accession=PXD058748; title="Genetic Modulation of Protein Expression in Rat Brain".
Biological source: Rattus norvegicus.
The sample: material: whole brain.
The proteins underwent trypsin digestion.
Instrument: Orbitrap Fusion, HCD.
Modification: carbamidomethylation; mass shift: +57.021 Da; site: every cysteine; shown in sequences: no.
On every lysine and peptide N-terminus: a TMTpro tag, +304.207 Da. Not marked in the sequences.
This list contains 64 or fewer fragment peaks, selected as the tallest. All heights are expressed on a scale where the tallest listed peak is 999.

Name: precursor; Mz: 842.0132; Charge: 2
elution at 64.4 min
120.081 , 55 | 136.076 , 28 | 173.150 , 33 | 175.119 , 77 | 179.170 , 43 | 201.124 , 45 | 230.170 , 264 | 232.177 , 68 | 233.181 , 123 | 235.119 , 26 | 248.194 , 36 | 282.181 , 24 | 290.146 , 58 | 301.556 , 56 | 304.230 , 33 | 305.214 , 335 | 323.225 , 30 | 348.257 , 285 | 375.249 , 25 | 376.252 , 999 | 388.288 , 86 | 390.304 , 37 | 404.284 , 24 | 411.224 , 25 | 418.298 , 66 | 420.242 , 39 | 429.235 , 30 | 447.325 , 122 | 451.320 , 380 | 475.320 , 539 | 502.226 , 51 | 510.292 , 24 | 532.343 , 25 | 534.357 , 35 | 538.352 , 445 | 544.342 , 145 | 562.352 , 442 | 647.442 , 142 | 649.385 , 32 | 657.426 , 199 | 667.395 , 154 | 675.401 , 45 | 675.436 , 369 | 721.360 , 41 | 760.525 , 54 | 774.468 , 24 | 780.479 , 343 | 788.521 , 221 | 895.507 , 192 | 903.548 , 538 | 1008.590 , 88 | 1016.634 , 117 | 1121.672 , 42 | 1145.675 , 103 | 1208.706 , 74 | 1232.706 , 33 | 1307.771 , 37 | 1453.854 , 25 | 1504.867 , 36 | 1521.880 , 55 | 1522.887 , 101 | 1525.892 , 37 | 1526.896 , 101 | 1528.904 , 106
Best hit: AVSLIDLESK (confidence 99%)
Mods: only the fixed ones; Chemical formula: C63[13C]14H133N13[15N]4O23; Calculated mass: 1682.0111 Da; Precursor error: +0.4 ppm; Bond coverage: 9 of 9; Order not shown by the fragments: none
Fragment ions:
120.081 , 55 n/a | 136.076 , 28 n/a | 173.150 , 33 n/a | 175.119 , 77 n/a | 179.170 , 43 n/a | 201.124 , 45 internal SL | 230.170 , 264 n/a | 232.177 , 68 n/a | 233.181 , 123 n/a | 235.119 , 26 n/a | 248.194 , 36 n/a | 282.181 , 24 n/a | 290.146 , 58 n/a | 301.556 , 56 n/a | 304.230 , 33 n/a | 305.214 , 335 tag ion | 323.225 , 30 n/a | 348.257 , 285 a_1 | 375.249 , 25 n/a | 376.252 , 999 b_1 | 388.288 , 86 n/a | 390.304 , 37 n/a | 404.284 , 24 n/a | 411.224 , 25 n/a | 418.298 , 66 n/a | 420.242 , 39 n/a | 429.235 , 30 internal SLID | 447.325 , 122 a_2 | 451.320 , 380 y_1 | 475.320 , 539 b_2 | 502.226 , 51 n/a | 510.292 , 24 n/a | 532.343 , 25 n/a | 534.357 , 35 a_3 | 538.352 , 445 y_2 | 544.342 , 145 b_3-H2O | 562.352 , 442 b_3 | 647.442 , 142 a_4 | 649.385 , 32 y_3-H2O | 657.426 , 199 b_4-H2O | 667.395 , 154 y_3 | 675.401 , 45 n/a | 675.436 , 369 b_4 | 721.360 , 41 n/a | 760.525 , 54 a_5 | 774.468 , 24 n/a | 780.479 , 343 y_4 | 788.521 , 221 b_5 | 895.507 , 192 y_5 | 903.548 , 538 b_6 | 1008.590 , 88 y_6 | 1016.634 , 117 b_7 | 1121.672 , 42 y_7 | 1145.675 , 103 b_8 | 1208.706 , 74 y_8 | 1232.706 , 33 b_9 | 1307.771 , 37 y_9 | 1453.854 , 25 n/a | 1504.867 , 36 n/a | 1521.880 , 55 n/a | 1522.887 , 101 n/a | 1525.892 , 37 n/a | 1526.896 , 101 n/a | 1528.904 , 106 n/a